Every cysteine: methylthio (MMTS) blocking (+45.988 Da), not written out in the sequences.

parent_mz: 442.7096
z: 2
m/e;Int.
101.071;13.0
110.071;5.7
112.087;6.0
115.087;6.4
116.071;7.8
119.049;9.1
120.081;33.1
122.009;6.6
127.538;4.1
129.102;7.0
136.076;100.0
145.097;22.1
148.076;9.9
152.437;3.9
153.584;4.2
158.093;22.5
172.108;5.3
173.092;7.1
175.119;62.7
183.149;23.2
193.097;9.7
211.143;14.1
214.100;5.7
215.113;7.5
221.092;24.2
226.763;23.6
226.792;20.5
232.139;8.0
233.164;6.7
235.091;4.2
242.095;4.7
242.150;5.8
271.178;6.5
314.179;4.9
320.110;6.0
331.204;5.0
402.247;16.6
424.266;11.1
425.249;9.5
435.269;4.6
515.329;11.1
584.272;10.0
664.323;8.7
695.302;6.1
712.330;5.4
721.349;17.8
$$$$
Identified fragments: 175.119 = y1 +R; 331.204 = y3 +GV; 402.247 = y4 +A; 515.329 = y5 +L; 664.323 = y6 +C; 721.349 = y7 +G; 221.092 = b2 +YG; 158.093 = y1-NH3; 314.179 = y3-NH3; 193.097 = a2; 242.150 = internal LAG; 320.110 = internal GCL; 112.087 = R-NH3 immonium; 136.076 = Y immonium
Call: YGCLAGVR (very high)
Mods: only the fixed ones; Chemical formula: C37H61N11O10S2; Precursor error: +0.2 ppm; Share of listed intensity explained: 49%; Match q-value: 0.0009; Source protein: Protein RCC2 (RCC2, Q9P258); Location: 142-149; Observed mass: 883.405 Da; Order taken from the database: G6-V7

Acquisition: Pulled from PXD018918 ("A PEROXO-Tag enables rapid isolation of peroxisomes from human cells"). Source species: Homo sapiens. The study introduces a peroxisome-targeted 3XHA epitope tag (PEROXO-Tag) and an anti-HA immunoprecipitation workflow for rapid isolation of peroxisomes from HEK293T cells, characterised by proteomics. Sample conditions: strain: HEK293T; material: whole-cell lysate; extract: none (whole-cell digest); pool: Control-PEROXO and HA-PEROXO cells combined, high pH fractionated. The sample was digested using trypsin. Acquisition was done on Q Exactive HF-X.